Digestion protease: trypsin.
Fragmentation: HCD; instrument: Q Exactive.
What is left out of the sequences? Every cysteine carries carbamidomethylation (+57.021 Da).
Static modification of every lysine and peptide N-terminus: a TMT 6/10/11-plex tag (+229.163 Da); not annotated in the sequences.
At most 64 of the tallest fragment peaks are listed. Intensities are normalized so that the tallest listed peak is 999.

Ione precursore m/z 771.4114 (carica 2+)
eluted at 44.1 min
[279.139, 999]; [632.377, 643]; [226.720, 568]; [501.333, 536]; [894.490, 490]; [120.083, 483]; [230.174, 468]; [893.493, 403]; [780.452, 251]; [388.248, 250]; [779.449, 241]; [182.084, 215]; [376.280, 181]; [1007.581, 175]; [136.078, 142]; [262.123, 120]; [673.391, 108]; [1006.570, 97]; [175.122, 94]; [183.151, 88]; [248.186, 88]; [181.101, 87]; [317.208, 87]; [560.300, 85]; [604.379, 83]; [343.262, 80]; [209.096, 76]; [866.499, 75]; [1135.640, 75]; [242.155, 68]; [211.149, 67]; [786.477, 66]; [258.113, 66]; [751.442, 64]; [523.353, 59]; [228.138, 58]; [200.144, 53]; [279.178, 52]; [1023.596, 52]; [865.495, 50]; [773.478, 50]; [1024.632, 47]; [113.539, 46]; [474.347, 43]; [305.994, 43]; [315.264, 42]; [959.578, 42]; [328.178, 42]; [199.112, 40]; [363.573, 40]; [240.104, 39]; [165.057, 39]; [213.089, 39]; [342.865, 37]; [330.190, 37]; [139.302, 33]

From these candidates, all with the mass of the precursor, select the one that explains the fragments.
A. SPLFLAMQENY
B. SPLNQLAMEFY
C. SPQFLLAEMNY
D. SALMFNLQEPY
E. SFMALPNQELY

D (SALMFNLQEPY).

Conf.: high
Ion assignments:
mz,ion
279.139,y2
632.377,b4
501.333,b3
120.083,imm. F
230.174,cleaved tag
893.493,b6
388.248,b2
779.449,b5
182.084,y1
136.078,imm. Y
262.123,int. FN
1006.570,b7
317.208,b1
604.379,a4
242.155,int. LQ
258.113,int. QE
751.442,a5
228.138,int. NL
200.144,int. NL-CO
865.495,a6
240.104,int. QE-H2O